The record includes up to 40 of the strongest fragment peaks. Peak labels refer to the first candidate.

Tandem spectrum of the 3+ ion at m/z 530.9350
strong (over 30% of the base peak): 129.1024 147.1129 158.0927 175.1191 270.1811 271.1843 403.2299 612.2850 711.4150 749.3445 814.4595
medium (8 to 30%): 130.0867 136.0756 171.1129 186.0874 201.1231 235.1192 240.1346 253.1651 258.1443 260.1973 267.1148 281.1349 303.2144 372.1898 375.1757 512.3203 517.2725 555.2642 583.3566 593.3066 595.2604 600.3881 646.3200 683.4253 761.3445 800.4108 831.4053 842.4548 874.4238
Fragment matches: {"y1 +R": 175.1191, "y5": 555.2642, "y6 +G": 612.2850, "y7 +H": 749.3445, "y7²⁺": 375.1757, "b4": 512.3203, "b5 +A": 583.3566, "b6 +Q": 711.4150, "b7 +M": 842.4548, "y1-NH3": 158.0927, "y6-NH3": 595.2604, "b2-NH3": 253.1651, "a6": 683.4253, "a7": 814.4595}
Call: IRLEAQMHGGGHER
Match confidence: 0.99
Also possible: none in contention
Theoretical neutral mass: 1589.7845 Da
Mass error: -0.8 ppm
Explained intensity: 49%
Bonds covered: 7 of 13
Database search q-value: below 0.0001
Observed mass: 1589.783 Da

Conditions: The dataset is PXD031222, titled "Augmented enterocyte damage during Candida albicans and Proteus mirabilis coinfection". The study's record names Candida albicans and Proteus mirabilis HI4320. The sample: strain: HI4320; medium: KBM cell culture medium; treatment: none (unconditioned medium); time: 5 h. Protease: trypsin. Instrument of acquisition: Q Exactive HF.